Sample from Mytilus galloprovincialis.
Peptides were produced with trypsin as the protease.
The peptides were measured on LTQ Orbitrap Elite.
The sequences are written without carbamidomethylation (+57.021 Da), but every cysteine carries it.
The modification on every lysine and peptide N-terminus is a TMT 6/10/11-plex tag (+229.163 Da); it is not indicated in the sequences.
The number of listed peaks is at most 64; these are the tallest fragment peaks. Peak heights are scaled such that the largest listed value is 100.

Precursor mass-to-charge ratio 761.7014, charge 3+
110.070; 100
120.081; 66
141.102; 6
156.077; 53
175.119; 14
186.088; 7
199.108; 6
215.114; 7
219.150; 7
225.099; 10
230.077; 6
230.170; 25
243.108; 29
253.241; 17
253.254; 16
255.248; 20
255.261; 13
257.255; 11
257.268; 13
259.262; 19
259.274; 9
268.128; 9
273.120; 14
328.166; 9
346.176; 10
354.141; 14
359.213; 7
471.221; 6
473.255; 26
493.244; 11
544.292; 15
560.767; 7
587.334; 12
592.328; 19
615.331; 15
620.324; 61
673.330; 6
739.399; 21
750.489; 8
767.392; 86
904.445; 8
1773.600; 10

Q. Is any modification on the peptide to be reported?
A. No reportable modification.

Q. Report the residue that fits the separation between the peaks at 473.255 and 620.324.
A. The difference is 147.069, which corresponds to phenylalanine (F), residue mass 147.068.

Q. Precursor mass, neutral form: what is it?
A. With 1.00728 as the proton mass, (m/z − 1.00728) × 3 = 2282.082 Da.

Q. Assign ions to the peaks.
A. 156.077 = y_1 +H | 243.108 = y_2 +S | 471.221 = y_4 +VE | 359.213 = b_1 +E | 473.255 = b_2 +N | 620.324 = b_3 +F | 767.392 = b_4 +F | 904.445 = b_5 +H | 560.767 = b_7^2 +SE | 225.099 = y_2-H2O | 354.141 = y_3-H2O | 592.328 = a_3 | 739.399 = a_4 | 199.108 = internal PT | 328.166 = internal PTF-H2O | 346.176 = internal PTF | 493.244 = internal PTFF | 110.070 = imm H | 120.081 = imm F | 230.170 = whole tag

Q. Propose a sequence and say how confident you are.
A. ENFFHSEISPTFFVESH
ID confidence: 99%